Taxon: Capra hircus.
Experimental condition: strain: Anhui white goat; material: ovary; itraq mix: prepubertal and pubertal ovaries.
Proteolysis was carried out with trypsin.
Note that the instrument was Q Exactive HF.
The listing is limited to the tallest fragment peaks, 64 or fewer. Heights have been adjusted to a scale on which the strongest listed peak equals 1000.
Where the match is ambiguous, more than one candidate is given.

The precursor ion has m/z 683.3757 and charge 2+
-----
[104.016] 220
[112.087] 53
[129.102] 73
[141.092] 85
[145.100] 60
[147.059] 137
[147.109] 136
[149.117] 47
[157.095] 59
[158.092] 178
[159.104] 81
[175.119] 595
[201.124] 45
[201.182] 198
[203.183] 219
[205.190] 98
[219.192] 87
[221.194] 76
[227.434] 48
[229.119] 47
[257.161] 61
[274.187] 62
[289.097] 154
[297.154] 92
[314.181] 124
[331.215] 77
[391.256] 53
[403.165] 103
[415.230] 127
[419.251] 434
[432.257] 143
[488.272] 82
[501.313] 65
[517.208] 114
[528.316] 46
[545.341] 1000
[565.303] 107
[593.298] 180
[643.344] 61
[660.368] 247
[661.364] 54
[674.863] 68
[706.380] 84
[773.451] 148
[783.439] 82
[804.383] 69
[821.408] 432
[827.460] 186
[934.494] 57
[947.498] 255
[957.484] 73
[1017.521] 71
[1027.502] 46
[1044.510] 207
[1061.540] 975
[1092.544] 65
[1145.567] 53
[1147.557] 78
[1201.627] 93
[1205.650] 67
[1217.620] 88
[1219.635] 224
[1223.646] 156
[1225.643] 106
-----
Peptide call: (itraq8)-NC(pam)IDITGVR 90%
Mods: an iTRAQ 8-plex tag on the N-terminus and propionamide on C2; Monoisotopic mass: 1364.7389 Da; Precursor error: -1.5 ppm; Explained intensity: 52%; Cleavages seen: 7 of 8; Order taken from the database: T6-G7
Marked peaks: 112.087 [immonium R-17] | 129.102 [GV-28 internal] | 157.095 [GV internal] | 158.092 [y1-17] | 175.119 [y1] | 201.124 [ID-28 internal] | 229.119 [ID internal] | 257.161 [y2-17] | 274.187 [y2] | 314.181 [y3-17] | 391.256 [a1] | 403.165 [C(pam)ID internal] | 415.230 [y4-17] | 419.251 [b1] | 432.257 [y4] | 528.316 [y5-17] | 545.341 [y5] | 565.303 [a2] | 593.298 [b2] | 643.344 [y6-17] | 660.368 [y6] | 674.863 [precursor-17^2+] | 706.380 [b3] | 773.451 [y7] | 804.383 [b4-17] | 821.408 [b4] | 934.494 [b5] | 947.498 [y8] | 1017.521 [b6-18]